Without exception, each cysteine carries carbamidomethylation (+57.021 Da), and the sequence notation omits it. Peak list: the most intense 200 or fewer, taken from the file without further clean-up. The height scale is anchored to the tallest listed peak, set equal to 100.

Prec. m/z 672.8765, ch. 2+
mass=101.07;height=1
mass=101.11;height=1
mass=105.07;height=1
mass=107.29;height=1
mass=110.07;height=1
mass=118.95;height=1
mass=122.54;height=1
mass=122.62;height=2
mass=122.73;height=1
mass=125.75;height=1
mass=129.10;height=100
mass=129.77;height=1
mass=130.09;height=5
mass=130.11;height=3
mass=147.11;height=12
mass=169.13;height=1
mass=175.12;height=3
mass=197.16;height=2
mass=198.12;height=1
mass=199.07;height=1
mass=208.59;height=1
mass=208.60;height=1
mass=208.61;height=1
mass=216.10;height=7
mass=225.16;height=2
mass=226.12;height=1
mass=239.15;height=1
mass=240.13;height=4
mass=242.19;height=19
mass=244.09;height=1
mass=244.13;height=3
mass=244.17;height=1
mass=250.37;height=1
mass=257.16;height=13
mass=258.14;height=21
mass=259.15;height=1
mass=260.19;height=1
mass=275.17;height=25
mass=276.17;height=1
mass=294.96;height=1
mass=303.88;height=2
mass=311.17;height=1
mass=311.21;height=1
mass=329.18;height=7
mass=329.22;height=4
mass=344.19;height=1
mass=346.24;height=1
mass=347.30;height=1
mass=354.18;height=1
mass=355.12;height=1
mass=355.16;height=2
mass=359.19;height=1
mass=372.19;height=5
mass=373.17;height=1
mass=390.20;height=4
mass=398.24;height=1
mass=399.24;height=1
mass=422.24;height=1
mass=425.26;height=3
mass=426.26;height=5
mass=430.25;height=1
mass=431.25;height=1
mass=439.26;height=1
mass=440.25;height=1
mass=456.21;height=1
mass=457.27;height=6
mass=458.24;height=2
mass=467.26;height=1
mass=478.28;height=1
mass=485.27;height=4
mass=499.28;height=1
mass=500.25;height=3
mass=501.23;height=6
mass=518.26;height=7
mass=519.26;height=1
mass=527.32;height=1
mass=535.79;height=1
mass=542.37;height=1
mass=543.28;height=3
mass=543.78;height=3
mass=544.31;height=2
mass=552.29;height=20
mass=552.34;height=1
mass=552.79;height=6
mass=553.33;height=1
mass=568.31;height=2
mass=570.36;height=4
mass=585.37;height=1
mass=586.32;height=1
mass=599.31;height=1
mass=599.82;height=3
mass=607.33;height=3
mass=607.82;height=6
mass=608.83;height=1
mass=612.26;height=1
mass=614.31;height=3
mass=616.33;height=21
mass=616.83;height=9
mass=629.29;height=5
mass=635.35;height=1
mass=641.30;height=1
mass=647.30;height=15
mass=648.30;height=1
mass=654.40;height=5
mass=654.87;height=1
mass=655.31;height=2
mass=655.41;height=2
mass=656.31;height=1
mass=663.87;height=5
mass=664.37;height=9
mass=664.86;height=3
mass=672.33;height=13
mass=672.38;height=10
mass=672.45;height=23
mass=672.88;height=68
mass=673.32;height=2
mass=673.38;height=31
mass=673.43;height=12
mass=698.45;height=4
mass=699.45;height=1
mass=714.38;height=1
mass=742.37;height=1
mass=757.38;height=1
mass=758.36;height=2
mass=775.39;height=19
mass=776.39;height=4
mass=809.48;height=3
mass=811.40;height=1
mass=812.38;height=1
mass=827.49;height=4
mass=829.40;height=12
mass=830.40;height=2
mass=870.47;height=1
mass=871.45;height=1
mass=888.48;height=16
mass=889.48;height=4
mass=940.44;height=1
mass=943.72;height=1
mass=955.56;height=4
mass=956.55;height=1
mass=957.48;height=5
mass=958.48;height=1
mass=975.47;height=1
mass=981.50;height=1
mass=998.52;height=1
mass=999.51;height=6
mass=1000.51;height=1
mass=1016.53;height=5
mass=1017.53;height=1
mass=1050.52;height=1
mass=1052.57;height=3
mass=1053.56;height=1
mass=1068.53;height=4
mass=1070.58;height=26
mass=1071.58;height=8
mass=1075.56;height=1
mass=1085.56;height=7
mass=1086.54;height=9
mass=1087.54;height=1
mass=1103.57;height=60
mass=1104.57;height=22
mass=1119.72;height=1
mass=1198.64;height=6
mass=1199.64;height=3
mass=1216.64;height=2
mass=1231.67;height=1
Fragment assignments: [(147.11, "y1"), (275.17, "y2"), (390.20, "y3"), (518.26, "y4"), (647.30, "y5"), (775.39, "y6"), (888.48, "y7"), (1016.53, "y8"), (1103.57, "y9"), (552.29, "y9^2"), (1231.67, "y10"), (616.33, "y10^2"), (242.19, "b2"), (329.22, "b3"), (457.27, "b4"), (570.36, "b5"), (698.45, "b6"), (827.49, "b7"), (955.56, "b8"), (478.28, "b8^2"), (1070.58, "b9"), (535.79, "b9^2"), (1198.64, "b10"), (599.82, "b10^2"), (129.10, "y1-H2O"), (130.09, "y1-NH3"), (257.16, "y2-H2O"), (258.14, "y2-NH3"), (372.19, "y3-H2O"), (373.17, "y3-NH3"), (500.25, "y4-H2O"), (501.23, "y4-NH3"), (629.29, "y5-H2O"), (757.38, "y6-H2O"), (758.36, "y6-NH3"), (870.47, "y7-H2O"), (871.45, "y7-NH3"), (998.52, "y8-H2O"), (999.51, "y8-NH3"), (1085.56, "y9-H2O"), (1086.54, "y9-NH3"), (543.28, "y9-H2O^2"), (543.78, "y9-NH3^2"), (607.33, "y10-H2O^2"), (607.82, "y10-NH3^2"), (225.16, "b2-NH3"), (311.21, "b3-H2O"), (439.26, "b4-H2O"), (440.25, "b4-NH3"), (553.33, "b5-NH3"), (809.48, "b7-H2O"), (1052.57, "b9-H2O"), (542.37, "a5"), (663.87, "p-H2O^2"), (664.37, "p-NH3^2"), (672.88, "p^2"), (216.10, "internal SQ"), (244.09, "internal QD"), (311.17, "internal SQL-H2O"), (329.18, "internal SQL"), (344.19, "internal KSQ"), (499.28, "internal QLKE"), (101.07, "immonium Q"), (101.11, "immonium K"), (130.11, "y1-H2O 13C"), (259.15, "y2-NH3 13C"), (276.17, "y2 13C"), (519.26, "y4 13C"), (552.79, "y9^2 13C"), (616.83, "y10^2 13C"), (648.30, "y5 13C"), (673.38, "p^2 13C"), (699.45, "b6 13C"), (776.39, "y6 13C"), (889.48, "y7 13C"), (956.55, "b8 13C"), (1000.51, "y8-NH3 13C"), (1017.53, "y8 13C"), (1071.58, "b9 13C"), (1087.54, "y9-NH3 13C"), (1104.57, "y9 13C"), (1199.64, "b10 13C")]
Putative peptide: IKSQLKEQDQK (prob. 0.99)
Precursor mass error: -1.8 ppm; Intensity explained: 79%; Bond coverage: 10 of 10; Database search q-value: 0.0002; Source protein: LIM domain only protein 7 (LMO7, Q8WWI1); Location: 727-737; Protein's organism: Homo sapiens

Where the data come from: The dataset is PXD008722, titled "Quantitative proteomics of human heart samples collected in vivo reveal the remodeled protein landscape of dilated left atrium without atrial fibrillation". Organism: Homo sapiens. Recorded for this sample: material: right atrium biopsy; clinical group: mitral valve regurgitation; fraction: 12. Digest: trypsin. Fragmentation was carried out by HCD, with Q Exactive as the instrument.